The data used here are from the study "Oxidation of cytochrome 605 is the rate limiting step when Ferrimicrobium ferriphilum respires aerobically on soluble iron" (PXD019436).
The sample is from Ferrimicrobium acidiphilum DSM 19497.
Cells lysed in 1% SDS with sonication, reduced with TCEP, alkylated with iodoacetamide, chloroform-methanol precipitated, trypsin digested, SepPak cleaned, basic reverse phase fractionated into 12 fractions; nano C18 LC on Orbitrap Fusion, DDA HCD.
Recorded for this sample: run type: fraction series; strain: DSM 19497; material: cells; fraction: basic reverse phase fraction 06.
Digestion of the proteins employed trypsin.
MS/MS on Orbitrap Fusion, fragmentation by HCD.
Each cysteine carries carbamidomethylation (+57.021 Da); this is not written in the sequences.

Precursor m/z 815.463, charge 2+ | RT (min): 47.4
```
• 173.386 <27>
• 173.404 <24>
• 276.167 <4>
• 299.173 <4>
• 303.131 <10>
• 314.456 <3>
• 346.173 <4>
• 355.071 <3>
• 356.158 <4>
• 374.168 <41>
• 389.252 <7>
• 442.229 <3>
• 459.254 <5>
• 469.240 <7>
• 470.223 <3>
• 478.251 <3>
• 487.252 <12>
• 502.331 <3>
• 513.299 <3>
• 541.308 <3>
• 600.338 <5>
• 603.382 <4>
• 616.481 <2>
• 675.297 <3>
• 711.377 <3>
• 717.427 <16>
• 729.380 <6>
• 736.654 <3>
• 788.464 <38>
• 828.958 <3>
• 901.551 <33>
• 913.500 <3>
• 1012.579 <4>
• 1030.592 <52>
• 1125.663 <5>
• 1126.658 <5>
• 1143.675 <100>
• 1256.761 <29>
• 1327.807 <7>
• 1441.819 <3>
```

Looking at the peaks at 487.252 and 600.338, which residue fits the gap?
The distance between the peaks is 113.086, which fits the residue mass of leucine or isoleucine (L/I), 113.084.

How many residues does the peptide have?
Residues: 15.

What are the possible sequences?
STNAILELANTLITR (very strong, 99%)

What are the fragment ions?
y2 at 276.167, y3 at 389.252, y4 at 502.331, y5 at 603.382, y6 at 717.427, y7 at 788.464, y8 at 901.551, y9 at 1030.592, y10 at 1143.675, y11 at 1256.761, y12 at 1327.807, b3 at 303.131, b4 at 374.168, b5 at 487.252, b6 at 600.338, b7 at 729.380, b9 at 913.500, y9-18 at 1012.579, y10-18 at 1125.663, y10-17 at 1126.658, b4-18 at 356.158, b5-18 at 469.240, b5-17 at 470.223, a4 at 346.173, a5 at 459.254, int(NAI) at 299.173

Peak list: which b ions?
b3, b4, b5, b6, b7 and b9.

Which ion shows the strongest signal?
What appears at m/z 1143.675 is y10, namely the last 10 residues (LELANTLITR), charge 1+.

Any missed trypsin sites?
No site was missed.

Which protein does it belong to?
ATP-dependent DNA helicase UvrD1 (pcrA, A0A0D8FX22), residues 288 to 302.